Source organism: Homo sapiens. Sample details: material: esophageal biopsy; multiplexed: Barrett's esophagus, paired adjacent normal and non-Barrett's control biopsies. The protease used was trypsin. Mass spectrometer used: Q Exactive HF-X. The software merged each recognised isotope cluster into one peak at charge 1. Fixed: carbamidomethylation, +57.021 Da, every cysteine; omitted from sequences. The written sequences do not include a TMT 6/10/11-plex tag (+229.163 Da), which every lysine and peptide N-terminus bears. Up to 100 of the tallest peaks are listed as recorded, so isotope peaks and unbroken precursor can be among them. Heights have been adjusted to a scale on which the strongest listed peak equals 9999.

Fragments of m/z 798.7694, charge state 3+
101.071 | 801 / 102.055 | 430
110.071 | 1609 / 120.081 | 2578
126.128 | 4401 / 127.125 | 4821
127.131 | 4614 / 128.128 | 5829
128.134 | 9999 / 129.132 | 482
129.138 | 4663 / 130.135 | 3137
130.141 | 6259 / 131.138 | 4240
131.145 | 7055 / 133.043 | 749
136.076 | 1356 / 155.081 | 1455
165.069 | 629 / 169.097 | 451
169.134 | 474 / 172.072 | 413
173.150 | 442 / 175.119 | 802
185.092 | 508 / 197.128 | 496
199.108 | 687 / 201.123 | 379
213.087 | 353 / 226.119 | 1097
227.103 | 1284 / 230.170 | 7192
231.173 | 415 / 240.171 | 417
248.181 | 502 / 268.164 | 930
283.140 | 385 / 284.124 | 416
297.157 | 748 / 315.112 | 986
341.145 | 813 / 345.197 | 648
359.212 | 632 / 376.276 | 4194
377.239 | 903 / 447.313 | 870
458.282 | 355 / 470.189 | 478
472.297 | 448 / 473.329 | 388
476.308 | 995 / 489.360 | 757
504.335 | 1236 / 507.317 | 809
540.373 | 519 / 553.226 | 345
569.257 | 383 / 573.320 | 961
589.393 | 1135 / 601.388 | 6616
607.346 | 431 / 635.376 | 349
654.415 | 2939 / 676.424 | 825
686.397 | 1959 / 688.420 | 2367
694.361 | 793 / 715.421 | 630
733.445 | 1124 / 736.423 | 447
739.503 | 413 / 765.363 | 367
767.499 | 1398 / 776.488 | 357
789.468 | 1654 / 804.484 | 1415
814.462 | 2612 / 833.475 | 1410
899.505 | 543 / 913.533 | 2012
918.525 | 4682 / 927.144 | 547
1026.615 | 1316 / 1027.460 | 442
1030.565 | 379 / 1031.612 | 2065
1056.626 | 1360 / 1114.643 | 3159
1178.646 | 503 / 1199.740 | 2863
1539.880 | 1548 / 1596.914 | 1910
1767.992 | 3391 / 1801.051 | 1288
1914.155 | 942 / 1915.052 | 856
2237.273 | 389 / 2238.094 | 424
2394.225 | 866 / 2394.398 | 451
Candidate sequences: {"FVLSGANIM[Oxidation]CPGLTSPGAK": "very strong"}
Elemental formula: C100[13C]8H178N24[15N]2O30S2
Monoisotopic mass: 2393.2853 Da
Precursor mass error: +0.5 ppm
Intensity explained: 65%
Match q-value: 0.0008
Peak labels: [(376.276, "y1"), (447.313, "y2"), (504.335, "y3"), (601.388, "y4"), (688.420, "y5"), (789.468, "y6"), (1056.626, "y9"), (377.239, "b1"), (476.308, "b2"), (589.393, "b3"), (676.424, "b4"), (733.445, "b5"), (804.484, "b6"), (918.525, "b7"), (1031.612, "b8"), (1178.646, "b9"), (1114.643, "b9-CH4SO"), (776.488, "a6"), (226.119, "int. PGA"), (268.164, "int. PGL"), (315.112, "int. CPG"), (120.081, "Imm-F"), (133.043, "Imm-C(cam)"), (230.170, "tag ion"), (126.128, "reporter"), (127.125, "reporter"), (127.131, "reporter"), (128.128, "reporter"), (128.134, "reporter"), (129.132, "reporter"), (129.138, "reporter"), (130.135, "reporter"), (130.141, "reporter"), (131.138, "reporter"), (131.145, "reporter"), (231.173, "tag ion isotope")]